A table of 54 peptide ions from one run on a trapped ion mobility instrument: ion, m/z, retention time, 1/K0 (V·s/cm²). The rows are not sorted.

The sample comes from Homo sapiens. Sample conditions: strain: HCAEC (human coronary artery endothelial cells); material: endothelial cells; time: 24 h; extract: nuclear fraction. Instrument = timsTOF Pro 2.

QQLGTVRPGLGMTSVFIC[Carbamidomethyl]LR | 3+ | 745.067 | 43.1 min | 0.925
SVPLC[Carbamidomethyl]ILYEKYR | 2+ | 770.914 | 31.6 min | 1.083
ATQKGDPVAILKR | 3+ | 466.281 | 12.2 min | 0.817
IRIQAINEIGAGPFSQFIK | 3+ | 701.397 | 45.1 min | 0.871
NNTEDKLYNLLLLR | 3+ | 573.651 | 41.8 min | 0.842
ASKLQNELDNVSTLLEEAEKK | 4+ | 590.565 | 41.1 min | 0.853
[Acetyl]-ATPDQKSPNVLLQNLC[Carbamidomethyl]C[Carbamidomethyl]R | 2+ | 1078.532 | 34.8 min | 1.198
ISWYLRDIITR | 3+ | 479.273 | 37.6 min | 0.771
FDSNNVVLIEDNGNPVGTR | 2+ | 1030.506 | 32.3 min | 1.145
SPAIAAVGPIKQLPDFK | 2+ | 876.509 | 35.8 min | 1.152
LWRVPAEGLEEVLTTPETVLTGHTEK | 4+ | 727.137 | 48.7 min | 0.929
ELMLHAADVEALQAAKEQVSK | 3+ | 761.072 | 31.7 min | 1.037
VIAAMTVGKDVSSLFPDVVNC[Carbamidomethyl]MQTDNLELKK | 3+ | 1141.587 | 48.0 min | 1.244
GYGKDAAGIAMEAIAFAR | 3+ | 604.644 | 40.3 min | 0.945
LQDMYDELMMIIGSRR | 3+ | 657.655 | 50.5 min | 0.901
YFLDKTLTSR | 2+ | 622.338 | 21.3 min | 0.950
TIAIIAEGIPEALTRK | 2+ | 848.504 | 39.5 min | 1.147
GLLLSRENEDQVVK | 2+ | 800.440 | 19.8 min | 1.077
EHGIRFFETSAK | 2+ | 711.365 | 15.7 min | 1.006
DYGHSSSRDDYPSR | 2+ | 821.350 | 7.5 min | 1.026
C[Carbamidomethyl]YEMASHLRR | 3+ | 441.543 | 8.8 min | 0.739
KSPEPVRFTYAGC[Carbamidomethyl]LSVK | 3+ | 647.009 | 23.0 min | 0.907
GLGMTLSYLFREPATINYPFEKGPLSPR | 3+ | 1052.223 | 49.4 min | 1.122
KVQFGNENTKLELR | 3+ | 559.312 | 16.5 min | 0.867
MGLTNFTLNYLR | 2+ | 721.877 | 43.6 min | 1.005
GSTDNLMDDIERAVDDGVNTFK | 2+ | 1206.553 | 51.3 min | 1.267
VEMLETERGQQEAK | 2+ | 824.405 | 10.7 min | 1.059
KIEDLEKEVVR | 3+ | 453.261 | 17.8 min | 0.774
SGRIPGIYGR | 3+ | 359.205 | 13.1 min | 0.714
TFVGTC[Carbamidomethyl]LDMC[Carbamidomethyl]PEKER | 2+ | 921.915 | 23.8 min | 1.102
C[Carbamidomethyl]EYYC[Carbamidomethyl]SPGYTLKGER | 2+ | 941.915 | 17.0 min | 1.109
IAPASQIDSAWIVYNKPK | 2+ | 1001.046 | 32.1 min | 1.286
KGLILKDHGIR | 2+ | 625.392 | 9.0 min | 0.956
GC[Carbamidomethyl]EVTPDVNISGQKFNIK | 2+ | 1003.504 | 27.5 min | 1.153
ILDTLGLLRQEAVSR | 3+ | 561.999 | 37.2 min | 0.819
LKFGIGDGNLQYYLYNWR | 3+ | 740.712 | 46.2 min | 0.930
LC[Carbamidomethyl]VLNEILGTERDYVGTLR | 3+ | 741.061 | 46.9 min | 0.950
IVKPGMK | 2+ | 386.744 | 7.4 min | 0.771
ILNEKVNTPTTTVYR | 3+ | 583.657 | 18.7 min | 0.828
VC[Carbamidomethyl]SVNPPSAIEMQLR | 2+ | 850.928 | 31.9 min | 1.067
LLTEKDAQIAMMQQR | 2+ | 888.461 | 24.2 min | 1.123
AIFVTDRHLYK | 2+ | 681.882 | 16.2 min | 0.968
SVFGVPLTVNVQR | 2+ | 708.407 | 39.2 min | 0.998
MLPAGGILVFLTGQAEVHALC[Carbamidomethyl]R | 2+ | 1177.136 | 51.9 min | 1.452
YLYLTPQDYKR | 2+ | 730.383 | 21.7 min | 1.028
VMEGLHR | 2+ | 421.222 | 8.2 min | 0.785
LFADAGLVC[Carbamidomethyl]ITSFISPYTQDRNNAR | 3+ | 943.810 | 49.9 min | 1.077
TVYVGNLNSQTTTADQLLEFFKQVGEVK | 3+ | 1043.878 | 51.4 min | 1.203
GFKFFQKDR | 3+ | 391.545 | 13.5 min | 0.727
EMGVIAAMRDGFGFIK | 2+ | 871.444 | 46.0 min | 1.163
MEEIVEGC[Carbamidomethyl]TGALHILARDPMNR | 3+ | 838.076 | 34.5 min | 1.034
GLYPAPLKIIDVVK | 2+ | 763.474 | 42.1 min | 1.093
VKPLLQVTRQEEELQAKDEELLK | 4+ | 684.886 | 31.0 min | 0.975
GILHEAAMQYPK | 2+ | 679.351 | 18.5 min | 1.004